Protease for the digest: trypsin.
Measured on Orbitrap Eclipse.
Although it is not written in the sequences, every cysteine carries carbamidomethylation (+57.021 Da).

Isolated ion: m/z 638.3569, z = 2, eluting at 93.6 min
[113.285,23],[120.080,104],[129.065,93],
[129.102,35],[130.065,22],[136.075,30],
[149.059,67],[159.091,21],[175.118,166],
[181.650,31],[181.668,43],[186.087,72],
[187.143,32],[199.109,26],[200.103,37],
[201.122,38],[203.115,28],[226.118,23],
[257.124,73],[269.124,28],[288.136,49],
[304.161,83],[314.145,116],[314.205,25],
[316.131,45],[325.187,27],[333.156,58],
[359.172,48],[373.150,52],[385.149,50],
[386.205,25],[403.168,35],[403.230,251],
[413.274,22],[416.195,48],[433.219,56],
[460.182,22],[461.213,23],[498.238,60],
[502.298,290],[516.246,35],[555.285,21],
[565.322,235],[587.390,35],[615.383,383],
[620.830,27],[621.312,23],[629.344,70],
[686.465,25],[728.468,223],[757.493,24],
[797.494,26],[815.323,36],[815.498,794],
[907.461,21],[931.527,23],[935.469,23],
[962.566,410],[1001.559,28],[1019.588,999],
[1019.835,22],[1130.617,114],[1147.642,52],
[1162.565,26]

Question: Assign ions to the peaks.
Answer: 1019.588 y9; 815.498 y7; 962.566 y8; 615.383 y5; 502.298 y4; 403.230 y3; 565.322 y10-H2O 2+; 728.468 y6; 175.118 y1; 314.145 b4; 1130.617 y10-NH3; 120.080 immonium F; 129.065 b2; 304.161 y2; 257.124 b3; 186.087 QG internal; 629.344 prec-H2O 2+; 333.156 QGF internal; 433.219 a5; 1147.642 y10; 201.122 SL internal; 200.103 AQ internal; 797.494 y7-H2O; 314.205 SLL internal; 386.205 y3-NH3; 461.213 b5; 413.274 SLLV internal

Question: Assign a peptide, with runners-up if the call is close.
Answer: GAQGFSLLVVER [confident]

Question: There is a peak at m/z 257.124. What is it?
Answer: m/z 257.124 is b3: the first 3 residues (GAQ), charge 1+.

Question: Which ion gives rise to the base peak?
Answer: Ion y9 is the peak at m/z 1019.588: the last 9 residues (GFSLLVVER), charge 1+.